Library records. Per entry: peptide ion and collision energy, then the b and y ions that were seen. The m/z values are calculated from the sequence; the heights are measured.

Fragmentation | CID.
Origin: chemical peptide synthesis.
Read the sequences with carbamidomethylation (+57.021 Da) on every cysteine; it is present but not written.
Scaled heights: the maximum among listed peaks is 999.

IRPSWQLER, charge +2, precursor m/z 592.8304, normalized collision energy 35
175.1190, 59 <y1+>
270.1924, 181 <b2+>
273.1557, 2 <y4++>
304.1616, 13 <y2+>
366.1954, 22 <y5++>
367.2452, 7 <b3+>
384.7112, 17 <b6++>
417.2456, 20 <y3+>
441.2532, 24 <b7++>
454.2773, 19 <b4+>
458.2378, 127 <y7++>
505.7745, 38 <b8++>
536.2883, 87 <y8++>
545.3042, 64 <y4+>
640.3566, 37 <b5+>
731.3835, 51 <y5+>
768.4152, 81 <b6+>
818.4155, 36 <y6+>
881.4992, 83 <b7+>
915.4683, 999 <y7+>
1010.5418, 341 <b8+>

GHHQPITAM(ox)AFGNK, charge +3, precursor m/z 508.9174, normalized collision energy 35
147.1128, 9 <y1+>
195.0876, 40 <b2+>
230.6062, 27 <b4++>
233.1264, 10 <y4++>
261.1557, 43 <y2+>
279.1326, 117 <b5++>
318.1772, 130 <y3+>
332.1466, 31 <b3+>
335.6746, 897 <b6++>
342.1627, 89 <y6++>
377.6812, 226 <y7++>
386.1985, 310 <b7++>
421.7170, 515 <b8++>
428.2051, 224 <y8++>
460.2051, 263 <b4+>
465.2456, 231 <y4+>
484.7471, 63 <y9++>
495.2347, 306 <b9++>
530.7533, 305 <b10++>
533.2735, 303 <y10++>
536.2827, 287 <y5+>
557.2579, 23 <b5+>
597.3028, 31 <y11++>
604.2875, 239 <b11++>
632.7982, 188 <b12++>
665.8323, 90 <y12++>
670.3420, 170 <b6+>
683.3181, 428 <y6+>
689.8197, 109 <b13++>
734.3617, 15 <y13++>
754.3552, 305 <y7+>
771.3896, 59 <b7+>
842.4268, 51 <b8+>
855.4029, 999 <y8+>
968.4870, 10 <y9+>
989.4622, 4 <b9+>
1060.4993, 4 <b10+>
1065.5398, 18 <y10+>

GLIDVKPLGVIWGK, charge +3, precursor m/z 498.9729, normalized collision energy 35
171.1128, 75 <b2+>
204.1343, 8 <y2+>
252.1525, 7 <y4++>
284.1969, 70 <b3+>
301.6867, 11 <y5++>
313.6972, 2 <b6++>
330.1974, 7 <y6++>
362.2236, 2 <b7++>
390.2136, 25 <y3+>
399.2238, 28 <b4+>
418.7657, 3 <b8++>
435.2658, 35 <y8++>
447.2764, 1 <b9++>
499.3133, 1 <y9++>
503.2976, 8 <y4+>
548.8475, 105 <y10++>
553.3526, 10 <b11++>
602.3661, 6 <y5+>
606.3610, 653 <y11++>
626.3872, 6 <b6+>
659.3875, 25 <y6+>
662.9030, 999 <y12++>
723.4399, 2 <b7+>
772.4716, 3 <y7+>
836.5240, 7 <b8+>
869.5244, 18 <y8+>
893.5455, 11 <b9+>
992.6139, 7 <b10+>
997.6193, 1 <y9+>
1105.6980, 1 <b11+>

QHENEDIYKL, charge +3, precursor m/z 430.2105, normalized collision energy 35
132.1019, 94 <y1+>
133.5660, 1 <b2++>
198.0873, 4 <b3++>
212.1337, 18 <y3++>
255.1088, 30 <b4++>
260.1969, 92 <y2+>
266.1248, 19 <b2+>
268.6758, 173 <y4++>
319.6301, 424 <b5++>
326.1892, 151 <y5++>
377.1436, 677 <b6++>
390.7105, 36 <y6++>
395.1674, 76 <b3+>
423.2602, 999 <y3+>
433.6856, 2 <b7++>
447.7320, 20 <y7++>
509.2103, 60 <b4+>
512.2533, 23 <y8++>
515.2172, 34 <b8++>
536.3442, 498 <y4+>
579.2647, 195 <b9++>
638.2529, 107 <b5+>
651.3712, 321 <y5+>
753.2798, 246 <b6+>
780.4138, 5 <y6+>
866.3639, 16 <b7+>
1029.4272, 24 <b8+>

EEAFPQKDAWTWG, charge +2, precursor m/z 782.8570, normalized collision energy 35
259.0925, 19 <b2+>
262.1186, 220 <y2+>
330.1296, 98 <b3+>
363.1663, 231 <y3+>
432.2060, 31 <y7++>
473.2193, 2 <b8++>
477.1980, 222 <b4+>
496.2352, 7 <y8++>
544.7616, 207 <y9++>
549.2456, 101 <y4+>
574.2507, 11 <b5+>
601.7775, 39 <b10++>
618.2958, 109 <y10++>
620.2827, 28 <y5+>
652.3013, 338 <b11++>
653.8144, 55 <y11++>
702.3093, 60 <b6+>
718.3357, 33 <y12++>
735.3097, 27 <y6+>
830.4043, 44 <b7+>
863.4046, 57 <y7+>
945.4312, 62 <b8+>
991.4632, 16 <y8+>
1016.4683, 226 <b9+>
1088.5160, 999 <y9+>
1202.5476, 627 <b10+>
1235.5844, 74 <y10+>
1303.5953, 742 <b11+>
1306.6215, 43 <y11+>

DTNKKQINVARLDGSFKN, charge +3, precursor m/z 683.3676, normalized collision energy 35
217.0819, 4 <b2+>
230.1135, 1 <b4++>
248.1317, 1 <y4++>
261.1557, 14 <y2+>
294.1610, 1 <b5++>
331.1248, 5 <b3+>
334.1559, 1 <y6++>
358.1903, 1 <b6++>
408.2242, 8 <y3+>
414.7323, 1 <b7++>
459.2198, 10 <b4+>
468.7485, 3 <y8++>
471.7538, 5 <b8++>
495.2562, 6 <y4+>
504.2671, 5 <y9++>
521.2880, 9 <b9++>
552.2776, 89 <y5+>
587.3148, 38 <b5+>
610.8228, 15 <y11++>
634.8571, 23 <b11++>
667.3046, 31 <y6+>
667.3647, 31 <y12++>
691.3992, 38 <b12++>
715.3734, 11 <b6+>
731.3940, 76 <y13++>
748.9126, 294 <b13++>
777.4233, 57 <b14++>
780.3887, 9 <y7+>
795.4415, 108 <y14++>
820.9394, 170 <b15++>
828.4574, 36 <b7+>
859.4890, 46 <y15++>
894.4736, 999 <b16++>
916.5105, 21 <y16++>
936.4897, 6 <y8+>
942.5003, 8 <b8+>
958.5211, 339 <b17++>
1007.5269, 8 <y9+>
1041.5687, 5 <b9+>
1106.5953, 3 <y10+>
1112.6058, 3 <b10+>
1220.6382, 4 <y11+>
1268.7069, 1 <b11+>
1333.7223, 1 <y12+>
1381.7910, 1 <b12+>
1461.7809, 1 <y13+>
1496.8180, 2 <b13+>
1553.8395, 1 <b14+>
1589.8759, 1 <y14+>
1640.8715, 1 <b15+>
1787.9398, 1 <b16+>

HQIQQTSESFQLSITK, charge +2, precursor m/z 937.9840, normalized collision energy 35
266.1248, 60 <b2+>
361.2445, 225 <y3+>
379.2088, 125 <b3+>
448.2766, 227 <y4+>
462.2635, 8 <y8++>
507.2674, 147 <b4+>
520.2438, 10 <b9++>
526.7848, 34 <y9++>
561.3607, 174 <y5+>
593.7780, 16 <b10++>
635.3260, 206 <b5+>
657.8073, 35 <b11++>
684.8539, 20 <y12++>
689.4192, 146 <y6+>
714.3493, 109 <b12++>
736.3737, 130 <b6+>
748.8832, 116 <y13++>
757.8654, 33 <b13++>
805.4252, 250 <y14++>
814.4073, 20 <b14++>
823.4057, 71 <b7+>
836.4876, 144 <y7+>
869.4545, 139 <y15++>
923.5197, 360 <y8+>
952.4483, 139 <b8+>
1039.4803, 130 <b9+>
1052.5623, 155 <y9+>
1139.5942, 414 <y10+>
1186.5487, 135 <b10+>
1240.6420, 465 <y11+>
1314.6073, 184 <b11+>
1368.7006, 288 <y12+>
1427.6914, 284 <b12+>
1496.7592, 458 <y13+>
1514.7234, 102 <b13+>
1609.8431, 999 <y14+>
1627.8075, 129 <b14+>
1728.8551, 38 <b15+>
1737.9017, 44 <y15+>

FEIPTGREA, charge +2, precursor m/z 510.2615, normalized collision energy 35
219.0975, 3 <y2+>
267.1375, 1 <y5++>
277.1183, 559 <b2+>
315.6639, 44 <y6++>
372.2060, 185 <y7++>
375.1987, 4 <y3+>
390.2024, 390 <b3+>
401.2163, 3 <b7++>
432.2201, 32 <y4+>
465.7376, 62 <b8++>
487.2551, 19 <b4+>
533.2678, 15 <y5+>
588.3028, 7 <b5+>
630.3206, 999 <y6+>
645.3243, 1 <b6+>
743.4046, 186 <y7+>
801.4254, 13 <b7+>
872.4472, 3 <y8+>